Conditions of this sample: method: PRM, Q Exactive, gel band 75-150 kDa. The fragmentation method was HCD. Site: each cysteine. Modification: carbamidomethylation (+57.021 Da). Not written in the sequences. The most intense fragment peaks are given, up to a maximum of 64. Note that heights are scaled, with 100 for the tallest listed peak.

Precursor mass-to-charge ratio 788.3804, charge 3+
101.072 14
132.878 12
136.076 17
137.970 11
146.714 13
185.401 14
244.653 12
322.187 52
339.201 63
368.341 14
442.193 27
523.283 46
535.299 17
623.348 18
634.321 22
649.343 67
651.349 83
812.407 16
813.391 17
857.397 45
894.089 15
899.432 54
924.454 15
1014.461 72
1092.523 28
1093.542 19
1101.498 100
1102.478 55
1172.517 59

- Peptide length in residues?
  A total of 23 residues.

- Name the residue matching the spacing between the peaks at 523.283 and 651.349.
  The distance between the peaks is 128.066, which fits the residue mass of glutamine (Q), 128.059.

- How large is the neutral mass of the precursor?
  2362.119 Da, from (m/z − 1.00728) × 3.

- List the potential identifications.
  #1 GAPSPLQPATGDVASDSYNNVFR (almost certain)

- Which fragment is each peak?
  m/z 1101.498: y9
m/z 651.349: b7
m/z 1014.461: y8
m/z 649.343: y5
m/z 339.201: internal-PLQ
m/z 1172.517: y10
m/z 899.432: y7
m/z 322.187: y2
m/z 523.283: b6
m/z 1092.523: b12
m/z 442.193: internal-PATGD
m/z 634.321: b7-NH3
m/z 623.348: a7
m/z 535.299: y4
m/z 136.076: immonium Y
m/z 812.407: y6
m/z 101.072: a2

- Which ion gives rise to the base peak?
  At m/z 1101.498 the ion is y9, which denotes the last 9 residues (SDSYNNVFR), charge 1+.

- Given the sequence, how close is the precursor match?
  The mass error is +0.2 ppm, as the calculated m/z is 788.3803.

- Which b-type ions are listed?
  b6, b7 and b12.